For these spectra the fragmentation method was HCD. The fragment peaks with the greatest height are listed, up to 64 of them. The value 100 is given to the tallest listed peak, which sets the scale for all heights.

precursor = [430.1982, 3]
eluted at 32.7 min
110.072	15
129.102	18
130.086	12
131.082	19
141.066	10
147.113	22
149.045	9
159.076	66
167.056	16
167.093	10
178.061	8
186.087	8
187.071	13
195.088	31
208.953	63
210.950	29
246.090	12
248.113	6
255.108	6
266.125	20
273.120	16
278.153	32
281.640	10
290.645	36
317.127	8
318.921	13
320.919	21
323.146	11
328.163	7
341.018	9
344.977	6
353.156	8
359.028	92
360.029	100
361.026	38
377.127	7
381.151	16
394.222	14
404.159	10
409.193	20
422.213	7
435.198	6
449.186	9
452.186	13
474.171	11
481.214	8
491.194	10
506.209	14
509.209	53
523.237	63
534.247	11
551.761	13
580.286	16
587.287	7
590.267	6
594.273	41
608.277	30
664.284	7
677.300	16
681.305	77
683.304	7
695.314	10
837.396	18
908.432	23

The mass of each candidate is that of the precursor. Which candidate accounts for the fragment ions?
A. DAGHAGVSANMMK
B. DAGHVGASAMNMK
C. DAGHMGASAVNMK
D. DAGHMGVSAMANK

The answer is A. Matched b and y ions by option: 16 for A, 12 for B, 7 for C and 7 for D.

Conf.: 99%
Fragment matches: 110.072 [immonium H]; 129.102 [y1-H2O]; 130.086 [y1-NH3]; 147.113 [y1]; 159.076 [a2]; 167.093 [int. GH-CO]; 186.087 [int. AN]; 187.071 [b2]; 195.088 [int. GH]; 246.090 [int. NM]; 255.108 [b6^2]; 266.125 [int. AGH]; 273.120 [int. SAN]; 278.153 [y2]; 317.127 [int. ANM]; 323.146 [int. GHAG]; 353.156 [a4]; 381.151 [b4]; 404.159 [int. SANM]; 409.193 [y3]; 452.186 [b5]; 481.214 [a6]; 506.209 [y4-NH3]; 509.209 [b6]; 523.237 [y4]; 551.761 [y11^2]; 580.286 [a7]; 590.267 [b7-H2O]; 594.273 [y5]; 608.277 [b7]; 664.284 [y6-NH3]; 677.300 [b8-H2O]; 681.305 [y6]; 695.314 [b8]; 837.396 [y8]; 908.432 [y9]